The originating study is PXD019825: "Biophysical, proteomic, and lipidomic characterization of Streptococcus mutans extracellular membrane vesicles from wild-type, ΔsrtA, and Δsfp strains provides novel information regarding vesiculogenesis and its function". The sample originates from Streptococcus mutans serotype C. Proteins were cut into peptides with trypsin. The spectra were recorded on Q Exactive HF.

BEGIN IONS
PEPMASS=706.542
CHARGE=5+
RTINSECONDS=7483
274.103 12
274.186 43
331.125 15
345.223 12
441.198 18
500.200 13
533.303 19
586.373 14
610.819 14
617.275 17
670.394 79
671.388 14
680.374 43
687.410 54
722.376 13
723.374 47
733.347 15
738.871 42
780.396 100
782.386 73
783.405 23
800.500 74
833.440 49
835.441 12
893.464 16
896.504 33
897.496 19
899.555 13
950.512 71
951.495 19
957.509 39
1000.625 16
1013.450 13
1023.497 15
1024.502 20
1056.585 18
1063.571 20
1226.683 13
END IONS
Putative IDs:
  SEVSDVFNAVIDGTDATMLSGESANGKYPVEAVR, probability 60%
  none of these, probability 40%
Interpreted peaks: 274.186 (y(2)), 345.223 (y(3)), 833.440 (y(7)), 738.871 (y(14)++), 782.386 (y(15)++), 617.275 (b(6)), 500.200 (b(5)-H2O), 274.103 (internal DGT)